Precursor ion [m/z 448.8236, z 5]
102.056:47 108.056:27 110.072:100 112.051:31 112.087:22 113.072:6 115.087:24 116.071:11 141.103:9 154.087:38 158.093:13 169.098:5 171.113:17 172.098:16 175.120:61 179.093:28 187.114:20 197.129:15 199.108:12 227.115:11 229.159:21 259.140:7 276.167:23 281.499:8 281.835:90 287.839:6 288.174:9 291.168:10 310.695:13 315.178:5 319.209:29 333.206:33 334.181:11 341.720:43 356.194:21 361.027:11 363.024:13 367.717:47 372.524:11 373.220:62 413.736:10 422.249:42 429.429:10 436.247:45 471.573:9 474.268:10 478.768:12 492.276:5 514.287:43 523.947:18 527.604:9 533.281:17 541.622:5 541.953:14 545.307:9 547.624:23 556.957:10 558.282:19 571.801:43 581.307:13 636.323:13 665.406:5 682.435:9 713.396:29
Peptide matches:
1. (+229.16)-ARAHS(+79.97)HEDASRPAATPTR - 99%
PTMs: a TMT 6/10/11-plex tag on the N-terminus and phosphorylation on S5
Molecular formula: C86[13C]4H148N32[15N]O32P
Monoisotopic mass: 2239.0810 Da
Precursor mass error: +0.3 ppm
Explained intensity: 54%
Backbone bonds with an ion: 12 of 17
From protein: Signal-induced proliferation-associated protein 1 (Sipa1, P46062)
Protein's organism: Mus musculus
Measured neutral mass: 2239.082 Da
Residues whose order the peaks leave open: A1-R2, A3-H4, S5-H6, S10-R11, P12-A13
Identified fragments: 175.120 (y1 +R), 276.167 (y2 +T), 373.220 (y3 +P), 187.114 (y3^2), 474.268 (y4 +T), 545.307 (y5 +A), 713.396 (y7 +PA), 478.768 (y9^2 +SR), 514.287 (y10^2 +A), 571.801 (y11^2 +D), 636.323 (y12^2 +E), 229.159 (b2^2 +(+229.16)-AR), 665.406 (b4 +AH), 333.206 (b4^2), 158.093 (y1-NH3), 259.140 (y2-NH3), 356.194 (y3-NH3), 367.717 (b5-H3PO4^2), 436.247 (b6-H3PO4^2), 558.282 (b8-H3PO4^2), 141.103 (internal PA-CO), 169.098 (internal PA), 171.113 (internal TP-CO), 199.108 (internal TP), 315.178 (internal ASR), 102.056 (immonium E), 110.072 (immonium H), 112.087 (immonium R-NH3)

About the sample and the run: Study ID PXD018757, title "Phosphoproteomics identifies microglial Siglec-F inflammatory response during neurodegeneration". Biological source: Mus musculus. Sample conditions: method: TMT labelled, phosphopeptide enrichment, LC-MS/MS. The protease used was trypsin. The data were collected using HCD fragmentation.